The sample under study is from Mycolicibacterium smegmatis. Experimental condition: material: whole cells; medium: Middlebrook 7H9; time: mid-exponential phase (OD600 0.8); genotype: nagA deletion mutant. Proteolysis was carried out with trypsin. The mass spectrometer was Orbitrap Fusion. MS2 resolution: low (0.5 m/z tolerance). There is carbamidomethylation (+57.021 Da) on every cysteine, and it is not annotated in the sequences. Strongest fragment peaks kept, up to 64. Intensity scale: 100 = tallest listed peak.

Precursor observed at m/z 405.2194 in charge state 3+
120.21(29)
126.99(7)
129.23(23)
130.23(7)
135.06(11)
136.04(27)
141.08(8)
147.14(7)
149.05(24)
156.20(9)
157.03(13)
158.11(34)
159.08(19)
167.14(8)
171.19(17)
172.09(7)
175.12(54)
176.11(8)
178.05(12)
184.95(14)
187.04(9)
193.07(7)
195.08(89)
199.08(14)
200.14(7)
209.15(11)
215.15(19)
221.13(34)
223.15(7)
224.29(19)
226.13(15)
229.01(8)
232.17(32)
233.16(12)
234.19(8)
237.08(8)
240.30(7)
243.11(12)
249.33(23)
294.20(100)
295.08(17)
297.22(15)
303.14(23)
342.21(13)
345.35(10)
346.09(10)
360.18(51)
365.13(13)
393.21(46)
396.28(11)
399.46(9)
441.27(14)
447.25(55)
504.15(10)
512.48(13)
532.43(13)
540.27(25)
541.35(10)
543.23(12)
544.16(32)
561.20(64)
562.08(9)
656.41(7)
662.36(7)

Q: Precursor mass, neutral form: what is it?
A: Mass (neutral) 1212.636 Da, computed as (m/z − 1.00728) × 3.

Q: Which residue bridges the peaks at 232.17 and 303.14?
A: The gap equals 70.97 and corresponds to alanine (A), which has a residue mass of 71.04.

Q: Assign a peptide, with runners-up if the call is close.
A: GHVVFINSGAGR
Certainty: 99%
Could also be: none close

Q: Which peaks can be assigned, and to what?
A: immonium F (120.21) | y1-NH3 (158.11) | y1 (175.12) | b2 (195.08) | y2-NH3 (215.15) | y5++ (224.29) | y2 (232.17) | b3 (294.20) | y3 (303.14) | y4-H2O (342.21) | y4 (360.18) | b4 (393.21) | precursor-H2O+++ (399.46) | y5 (447.25) | b5 (540.27) | b5 iso1 (541.35) | y6 (561.20) | y6 iso1 (562.08) | y7-H2O (656.41)

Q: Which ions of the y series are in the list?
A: y1, y2, y3, y4, y5 and y6.

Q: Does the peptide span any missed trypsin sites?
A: No, none.

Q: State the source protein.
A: Short-chain dehydrogenase/reductase SDR (MSMEI_6728, I7GGS2), residues 119 to 130.